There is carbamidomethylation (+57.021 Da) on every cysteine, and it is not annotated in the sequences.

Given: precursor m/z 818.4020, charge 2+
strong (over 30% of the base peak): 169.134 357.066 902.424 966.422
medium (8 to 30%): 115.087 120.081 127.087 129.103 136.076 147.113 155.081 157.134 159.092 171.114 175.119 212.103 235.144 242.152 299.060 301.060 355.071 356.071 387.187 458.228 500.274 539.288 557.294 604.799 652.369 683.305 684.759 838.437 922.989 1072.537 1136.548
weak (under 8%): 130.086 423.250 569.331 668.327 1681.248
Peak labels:
147.113	y1 +K
683.305	y5
966.422	y8 +PAD
1136.548	y10 +GI
171.114	b2 +VA
387.187	b4 +TD
500.274	b5 +L
557.294	b6 +G
129.103	y1-H2O
130.086	y1-NH3
902.424	y8-CH4SO
1072.537	y10-CH4SO
539.288	b6-H2O
652.369	b7-H2O
Peptide call: VATDLGIPADLM[Oxidation]M[Oxidation]EK
Confidence: confident
PTMs: oxidation on M12 and oxidation on M13
Molecular formula: C69H118N16O25S2
Explained intensity: 45%
Bond coverage: 7 of 14
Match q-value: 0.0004
Residues the ladder does not order: V1-A2, T3-D4, P8-D10, L11-E14

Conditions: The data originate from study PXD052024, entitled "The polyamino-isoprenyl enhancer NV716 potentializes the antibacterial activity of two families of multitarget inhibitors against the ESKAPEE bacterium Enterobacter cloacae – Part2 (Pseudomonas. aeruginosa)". The biological material was derived from Pseudomonas aeruginosa BWHPSA046. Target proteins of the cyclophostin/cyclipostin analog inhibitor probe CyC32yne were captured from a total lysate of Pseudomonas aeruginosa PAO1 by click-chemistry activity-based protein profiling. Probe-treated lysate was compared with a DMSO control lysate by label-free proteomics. The sample: strain: PAO1; material: total cell lysate; extract: streptavidin enrichment of desthiobiotin-clicked proteins. The digesting enzyme was trypsin. Spectra were acquired on Q Exactive Plus. Where isotope peaks gave a fragment's charge, it was converted to its singly charged m/z.